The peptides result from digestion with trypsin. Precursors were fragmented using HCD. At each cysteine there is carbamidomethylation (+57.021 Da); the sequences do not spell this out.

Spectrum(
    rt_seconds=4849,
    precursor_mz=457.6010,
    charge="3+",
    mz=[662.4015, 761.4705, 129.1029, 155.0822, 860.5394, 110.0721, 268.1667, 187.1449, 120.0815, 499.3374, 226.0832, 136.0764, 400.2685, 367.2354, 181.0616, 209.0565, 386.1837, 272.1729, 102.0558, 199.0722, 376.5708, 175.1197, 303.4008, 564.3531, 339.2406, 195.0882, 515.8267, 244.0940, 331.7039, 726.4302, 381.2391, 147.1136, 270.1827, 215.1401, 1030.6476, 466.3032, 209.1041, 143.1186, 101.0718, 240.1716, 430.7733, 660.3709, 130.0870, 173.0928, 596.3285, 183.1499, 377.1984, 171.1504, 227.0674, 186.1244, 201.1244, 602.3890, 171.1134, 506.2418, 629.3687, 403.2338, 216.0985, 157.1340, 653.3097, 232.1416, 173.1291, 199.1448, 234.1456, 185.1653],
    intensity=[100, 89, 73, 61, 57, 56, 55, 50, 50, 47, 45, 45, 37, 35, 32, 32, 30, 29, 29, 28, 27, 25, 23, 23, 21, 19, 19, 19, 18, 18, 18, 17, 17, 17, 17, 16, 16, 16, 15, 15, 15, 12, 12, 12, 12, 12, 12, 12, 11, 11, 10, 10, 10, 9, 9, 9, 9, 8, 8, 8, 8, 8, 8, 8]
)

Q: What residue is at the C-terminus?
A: Arginine (R).

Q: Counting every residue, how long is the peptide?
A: Peptide length = 12 residues.

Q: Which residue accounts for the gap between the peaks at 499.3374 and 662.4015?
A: Gap: 163.0641 | Match: tyrosine (Y) | Residue mass: 163.0633

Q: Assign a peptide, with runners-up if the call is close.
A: ENPGIVVYVKPR
P(correct): 99%

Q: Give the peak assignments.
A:
a(1): 102.0558
Imm-Y: 136.0764
int GI-CO: 143.1186
int PG: 155.0822
int GI: 171.1134
int VV-CO: 171.1504
y(1): 175.1197
int VV: 199.1448
a(2): 216.0985
b(2)-H2O: 226.0832
b(2)-NH3: 227.0674
b(2): 244.0940
int PGI: 268.1667
int GIV: 270.1827
y(2): 272.1729
y(5)(2+): 331.7039
int PGIV: 367.2354
y(10)(3+): 376.5708
y(6)(2+): 381.2391
y(3): 400.2685
y(7)(2+): 430.7733
int PGIVV: 466.3032
y(4): 499.3374
y(9)(2+): 515.8267
y(10)(2+): 564.3531
int PGIVVY: 629.3687
y(5): 662.4015
y(6): 761.4705
y(7): 860.5394
y(9): 1030.6476